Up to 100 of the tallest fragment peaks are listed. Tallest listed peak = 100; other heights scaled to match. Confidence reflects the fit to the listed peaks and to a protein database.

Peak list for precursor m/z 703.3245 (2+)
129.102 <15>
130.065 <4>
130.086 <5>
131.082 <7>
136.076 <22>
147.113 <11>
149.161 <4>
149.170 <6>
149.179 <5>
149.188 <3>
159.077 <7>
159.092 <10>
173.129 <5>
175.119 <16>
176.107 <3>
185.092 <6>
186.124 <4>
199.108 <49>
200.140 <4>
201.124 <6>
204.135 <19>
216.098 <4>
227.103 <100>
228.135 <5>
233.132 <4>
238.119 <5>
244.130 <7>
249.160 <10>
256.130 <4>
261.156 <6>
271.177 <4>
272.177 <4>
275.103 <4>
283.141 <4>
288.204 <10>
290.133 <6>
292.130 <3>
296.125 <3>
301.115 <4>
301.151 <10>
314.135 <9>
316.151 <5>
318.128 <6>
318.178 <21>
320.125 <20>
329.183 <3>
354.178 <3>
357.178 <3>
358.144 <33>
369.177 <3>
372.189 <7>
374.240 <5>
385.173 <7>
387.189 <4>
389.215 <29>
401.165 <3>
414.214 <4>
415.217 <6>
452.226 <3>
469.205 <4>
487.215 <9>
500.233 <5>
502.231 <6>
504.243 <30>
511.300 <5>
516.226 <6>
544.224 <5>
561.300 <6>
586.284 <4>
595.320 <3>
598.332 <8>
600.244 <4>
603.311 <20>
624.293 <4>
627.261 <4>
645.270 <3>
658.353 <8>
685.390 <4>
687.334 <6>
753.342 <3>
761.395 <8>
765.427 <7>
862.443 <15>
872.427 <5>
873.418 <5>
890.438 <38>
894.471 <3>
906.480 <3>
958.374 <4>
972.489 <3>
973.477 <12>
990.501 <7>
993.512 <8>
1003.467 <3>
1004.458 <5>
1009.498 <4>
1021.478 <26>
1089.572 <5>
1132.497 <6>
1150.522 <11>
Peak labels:
y1	147.113
y2	204.135
y3	318.178
y4	389.215
y5	504.243
y6	603.311
y8	890.438
y9	1021.478
y10	1150.522
y11 2+	624.293
b2	159.077
b3	256.130
b4	385.173
y1-H2O	129.102
y1-NH3	130.086
y2-H2O	186.124
y3-NH3	301.151
y4-NH3	372.189
y5-NH3	487.215
y6-NH3	586.284
y7-NH3	687.334
y8-H2O	872.427
y8-NH3	873.418
y9-H2O	1003.467
y9-NH3	1004.458
b3-H2O	238.119
a2	131.082
a3	228.135
a4	357.178
internal SPE-H2O	296.125
internal DAN	301.115
internal SPE	314.135
internal TVD	316.151
internal PEM	358.144
internal TVDA	387.189
internal WTVD	502.231
internal PEMW	544.224
internal PEMWT	645.270
imm W	159.092
Candidates:
#1 ASPEMWTVDANGK [99%]
Mods: none | Formula: C60H92N16O21S | Calculated mass: 1404.6344 Da | Error: +0.1 ppm | Bonds covered: 10 of 12 | Source protein: Glutathione hydrolase proenzyme (ggt, D5REI2) | Residues: 130-142 | Taxon: Fusobacterium nucleatum

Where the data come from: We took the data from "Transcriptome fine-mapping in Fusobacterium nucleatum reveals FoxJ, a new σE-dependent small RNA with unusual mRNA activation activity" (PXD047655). Derived from Fusobacterium nucleatum subsp. nucleatum ATCC 23726. Conditions of this sample: strain: ATCC 23726; material: cells; genome: NZ_CP028109.1. Digestion of the proteins employed trypsin. Setup: Orbitrap Fusion, HCD.